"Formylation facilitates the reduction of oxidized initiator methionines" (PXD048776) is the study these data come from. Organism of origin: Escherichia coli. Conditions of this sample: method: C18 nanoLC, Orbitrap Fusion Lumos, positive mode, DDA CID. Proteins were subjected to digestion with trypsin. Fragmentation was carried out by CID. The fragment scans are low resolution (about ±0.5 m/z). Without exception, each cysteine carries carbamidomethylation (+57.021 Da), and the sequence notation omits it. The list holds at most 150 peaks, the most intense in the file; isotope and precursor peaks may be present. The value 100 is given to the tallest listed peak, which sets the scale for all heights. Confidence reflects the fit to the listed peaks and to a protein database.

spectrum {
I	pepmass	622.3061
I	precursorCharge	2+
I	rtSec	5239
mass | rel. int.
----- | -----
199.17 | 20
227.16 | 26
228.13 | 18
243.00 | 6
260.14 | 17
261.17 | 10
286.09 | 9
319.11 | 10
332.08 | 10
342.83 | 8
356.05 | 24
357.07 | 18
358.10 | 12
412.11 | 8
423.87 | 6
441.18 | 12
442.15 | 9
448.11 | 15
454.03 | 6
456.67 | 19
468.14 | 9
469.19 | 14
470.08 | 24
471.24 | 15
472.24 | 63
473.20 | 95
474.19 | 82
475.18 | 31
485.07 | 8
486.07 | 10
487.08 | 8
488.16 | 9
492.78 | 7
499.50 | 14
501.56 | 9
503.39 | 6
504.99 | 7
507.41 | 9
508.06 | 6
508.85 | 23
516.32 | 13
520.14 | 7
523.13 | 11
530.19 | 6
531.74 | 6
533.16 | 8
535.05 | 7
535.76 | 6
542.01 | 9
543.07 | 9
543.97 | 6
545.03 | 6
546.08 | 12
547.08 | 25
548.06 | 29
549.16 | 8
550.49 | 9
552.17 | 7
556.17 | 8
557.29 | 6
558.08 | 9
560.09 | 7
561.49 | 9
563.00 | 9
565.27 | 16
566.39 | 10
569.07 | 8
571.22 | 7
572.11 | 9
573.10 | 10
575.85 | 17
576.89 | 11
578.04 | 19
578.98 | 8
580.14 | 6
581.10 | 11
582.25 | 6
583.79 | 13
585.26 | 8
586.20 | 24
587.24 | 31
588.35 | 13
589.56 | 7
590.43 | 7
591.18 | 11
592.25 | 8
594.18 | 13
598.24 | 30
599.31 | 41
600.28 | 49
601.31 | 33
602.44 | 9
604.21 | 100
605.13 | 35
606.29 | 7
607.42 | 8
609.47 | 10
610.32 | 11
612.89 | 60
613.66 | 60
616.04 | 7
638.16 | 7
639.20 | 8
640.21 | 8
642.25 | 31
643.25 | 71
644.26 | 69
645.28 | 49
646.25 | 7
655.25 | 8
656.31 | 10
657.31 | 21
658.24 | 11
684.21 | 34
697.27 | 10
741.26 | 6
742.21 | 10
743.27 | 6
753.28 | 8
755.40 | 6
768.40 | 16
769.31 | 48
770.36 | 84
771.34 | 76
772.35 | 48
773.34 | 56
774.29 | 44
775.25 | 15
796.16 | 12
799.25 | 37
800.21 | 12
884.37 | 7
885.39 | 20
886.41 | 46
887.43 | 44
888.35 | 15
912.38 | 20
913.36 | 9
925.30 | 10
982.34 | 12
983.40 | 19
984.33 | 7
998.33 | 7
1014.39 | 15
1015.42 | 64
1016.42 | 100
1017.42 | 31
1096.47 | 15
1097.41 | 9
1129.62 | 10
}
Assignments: y3 = 319.11, b2 = 332.08, y6++ = 342.83, y4 = 448.11, y5-NH3 = 530.19, y6 = 684.21, b5 = 697.27, y7 = 799.25, y7 M+1 = 800.21, y8 = 912.38, y8 M+1 = 913.36, b7 = 925.30, b8 = 982.34
Possible identities:
1) W[Dioxidation]ILDHVEGSR (about even)
Measured neutral mass: 1242.598 Da